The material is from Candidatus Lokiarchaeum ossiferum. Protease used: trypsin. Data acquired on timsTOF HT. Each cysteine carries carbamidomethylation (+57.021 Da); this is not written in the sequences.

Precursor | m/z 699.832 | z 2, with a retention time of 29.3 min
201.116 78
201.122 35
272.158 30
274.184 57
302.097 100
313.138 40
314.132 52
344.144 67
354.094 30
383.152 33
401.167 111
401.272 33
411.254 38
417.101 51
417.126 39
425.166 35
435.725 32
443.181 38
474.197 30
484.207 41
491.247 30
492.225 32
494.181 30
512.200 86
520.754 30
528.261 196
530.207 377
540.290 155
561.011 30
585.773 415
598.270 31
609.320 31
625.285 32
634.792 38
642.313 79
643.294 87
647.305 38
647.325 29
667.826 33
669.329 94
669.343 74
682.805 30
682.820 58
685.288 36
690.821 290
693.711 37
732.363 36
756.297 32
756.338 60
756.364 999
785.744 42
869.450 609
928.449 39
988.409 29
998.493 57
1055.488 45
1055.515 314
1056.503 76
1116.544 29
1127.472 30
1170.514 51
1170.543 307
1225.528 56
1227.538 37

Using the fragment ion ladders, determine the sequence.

The precursor is at m/z 699.832, its charge is 2+, and its neutral mass is 1397.649 Da.

From the C-terminus, the y series, with water plus one proton (19.018) as its origin:
y2 274.184: +255.166 = a gap that may be R + V (this step gives no order)
y3 411.254: +137.070 = H
y4 540.290: +129.036 = E
y5 669.329: +129.039 = E
y6 756.364: +87.035 = S
y7 869.450: +113.086 = L/I
y8 998.493: +129.043 = E
y9 1055.515: +57.022 = G
y10 1170.543: +115.028 = D
Final y -> MH+: 228.11 = a gap that may be D + L/I, or E + V (this step gives no order)

b ladder, starting at 1.007 for a proton, read from the N-terminus:
b? 344.144: +343.137 = an unread stretch
b? 401.167: +57.023 = G
b? 530.207: +129.040 = E
b? 643.294: +113.087 = L/I
b? 988.409: +345.115 = an unread stretch
From the final b ion to the full peptide (MH+, water subtracted): 392.24 = an unread stretch

From these steps alone: <gap 228.11>DGELSEEH<gap 255.166>. Mass does not tell L from I, so L stands for either.

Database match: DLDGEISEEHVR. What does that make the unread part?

228.11 Da is DL, whose residues add up to 228.111.
255.166 Da is VR, whose residues add up to 255.170.
Total: 1397.642 Da calculated, 1397.649 Da from the precursor.

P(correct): 99%
Assigned peaks:
274.184 → y2
411.254 → y3
540.290 → y4
669.329 → y5
756.364 → y6
869.450 → y7
998.493 → y8
1055.515 → y9
528.261 → y9++
1170.543 → y10
585.773 → y10++
642.313 → y11++
344.144 → b3
401.167 → b4
530.207 → b5
643.294 → b6
988.409 → b9
383.152 → b4-H2O
512.200 → b5-H2O
625.285 → b6-H2O
201.122 → a2
690.821 → parent-H2O++
302.097 → internal-DGE